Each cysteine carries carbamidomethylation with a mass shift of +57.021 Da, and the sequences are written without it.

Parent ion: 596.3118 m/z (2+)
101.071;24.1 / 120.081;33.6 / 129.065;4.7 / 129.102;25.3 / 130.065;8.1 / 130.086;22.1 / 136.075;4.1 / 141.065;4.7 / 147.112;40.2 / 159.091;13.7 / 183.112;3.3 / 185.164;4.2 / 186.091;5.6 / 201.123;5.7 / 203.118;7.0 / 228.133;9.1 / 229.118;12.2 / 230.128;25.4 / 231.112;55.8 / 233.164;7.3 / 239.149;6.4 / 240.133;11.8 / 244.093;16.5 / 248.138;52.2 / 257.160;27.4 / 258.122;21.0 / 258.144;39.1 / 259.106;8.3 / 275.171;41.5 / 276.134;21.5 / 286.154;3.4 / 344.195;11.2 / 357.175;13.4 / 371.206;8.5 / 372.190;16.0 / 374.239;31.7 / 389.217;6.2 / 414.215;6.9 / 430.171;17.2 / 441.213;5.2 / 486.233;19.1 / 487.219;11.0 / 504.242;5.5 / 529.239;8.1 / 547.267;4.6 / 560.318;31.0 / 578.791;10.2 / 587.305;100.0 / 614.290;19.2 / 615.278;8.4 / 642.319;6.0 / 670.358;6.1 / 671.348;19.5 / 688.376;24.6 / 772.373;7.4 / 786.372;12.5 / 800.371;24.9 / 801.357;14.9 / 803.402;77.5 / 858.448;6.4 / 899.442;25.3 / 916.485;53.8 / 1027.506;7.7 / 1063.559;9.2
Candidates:
1. QFIDQWVQK - 0.99
Chemical formula: C56H82N14O15 | Monoisotopic mass: 1190.6084 Da | Backbone bonds with an ion: 8 of 8 | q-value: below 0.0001
Fragment assignments:
101.071;24.1 = a1 / 120.081;33.6 = imm(F) / 129.065;4.7 = n/a / 129.102;25.3 = y1-H2O / 130.065;8.1 = n/a / 130.086;22.1 = y1-NH3 / 136.075;4.1 = n/a / 141.065;4.7 = n/a / 147.112;40.2 = y1 / 159.091;13.7 = imm(W) / 183.112;3.3 = n/a / 185.164;4.2 = n/a / 186.091;5.6 = n/a / 201.123;5.7 = int. ID-CO / 203.118;7.0 = n/a / 228.133;9.1 = int. VQ / 229.118;12.2 = int. ID / 230.128;25.4 = n/a / 231.112;55.8 = n/a / 233.164;7.3 = n/a / 239.149;6.4 = n/a / 240.133;11.8 = n/a / 244.093;16.5 = int. DQ / 248.138;52.2 = a2 / 257.160;27.4 = y2-H2O / 258.122;21.0 = b2-H2O / 258.144;39.1 = y2-NH3 / 259.106;8.3 = b2-NH3 / 275.171;41.5 = y2 / 276.134;21.5 = b2 / 286.154;3.4 = int. WV / 344.195;11.2 = n/a / 357.175;13.4 = int. IDQ / 371.206;8.5 = b3-H2O / 372.190;16.0 = b3-NH3 / 374.239;31.7 = y3 / 389.217;6.2 = b3 / 414.215;6.9 = int. QWV / 430.171;17.2 = int. DQW / 441.213;5.2 = n/a / 486.233;19.1 = b4-H2O / 487.219;11.0 = b4-NH3 / 504.242;5.5 = b4 / 529.239;8.1 = int. DQWV / 547.267;4.6 = n/a / 560.318;31.0 = y4 / 578.791;10.2 = n/a / 587.305;100.0 = p-H2O^2+ / 614.290;19.2 = b5-H2O / 615.278;8.4 = b5-NH3 / 642.319;6.0 = n/a / 670.358;6.1 = n/a / 671.348;19.5 = y5-NH3 / 688.376;24.6 = y5 / 772.373;7.4 = n/a / 786.372;12.5 = y6-NH3 / 800.371;24.9 = b6-H2O / 801.357;14.9 = b6-NH3 / 803.402;77.5 = y6 / 858.448;6.4 = n/a / 899.442;25.3 = b7-H2O / 916.485;53.8 = y7 / 1027.506;7.7 = b8-H2O / 1063.559;9.2 = y8

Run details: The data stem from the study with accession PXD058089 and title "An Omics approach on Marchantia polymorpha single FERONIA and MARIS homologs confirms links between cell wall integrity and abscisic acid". In terms of species, the sample is from Marchantia polymorpha. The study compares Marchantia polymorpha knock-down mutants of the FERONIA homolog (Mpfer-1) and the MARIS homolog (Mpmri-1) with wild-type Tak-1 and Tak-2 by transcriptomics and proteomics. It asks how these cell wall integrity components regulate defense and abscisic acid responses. The proteins had been digested by trypsin. How were the spectra acquired? On Q Exactive Plus, using HCD.